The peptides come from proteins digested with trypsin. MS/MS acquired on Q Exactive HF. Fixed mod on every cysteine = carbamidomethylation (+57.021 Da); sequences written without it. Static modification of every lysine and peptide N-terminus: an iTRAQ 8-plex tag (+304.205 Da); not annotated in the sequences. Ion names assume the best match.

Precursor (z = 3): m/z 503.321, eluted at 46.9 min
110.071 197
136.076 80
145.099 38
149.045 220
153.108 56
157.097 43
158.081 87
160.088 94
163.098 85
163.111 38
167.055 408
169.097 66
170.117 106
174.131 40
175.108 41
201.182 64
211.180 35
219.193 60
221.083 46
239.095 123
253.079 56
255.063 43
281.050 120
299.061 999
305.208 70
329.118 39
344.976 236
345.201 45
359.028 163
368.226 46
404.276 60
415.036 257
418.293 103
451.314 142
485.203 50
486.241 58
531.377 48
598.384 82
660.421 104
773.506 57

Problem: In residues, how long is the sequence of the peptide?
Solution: Residues: 7.

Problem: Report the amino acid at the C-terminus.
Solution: Lysine (K).

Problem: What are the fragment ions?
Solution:
mz,ion
451.31,y1+
598.38,y2+
368.23,y3++
418.29,b1+
531.38,b2+
660.42,b3+
773.51,b4+
110.07,immonium H

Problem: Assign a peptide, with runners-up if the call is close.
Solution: LLELHFK (confidence 0.99)

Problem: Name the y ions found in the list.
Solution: y1, y2 and y3.

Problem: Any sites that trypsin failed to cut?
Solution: No missed sites.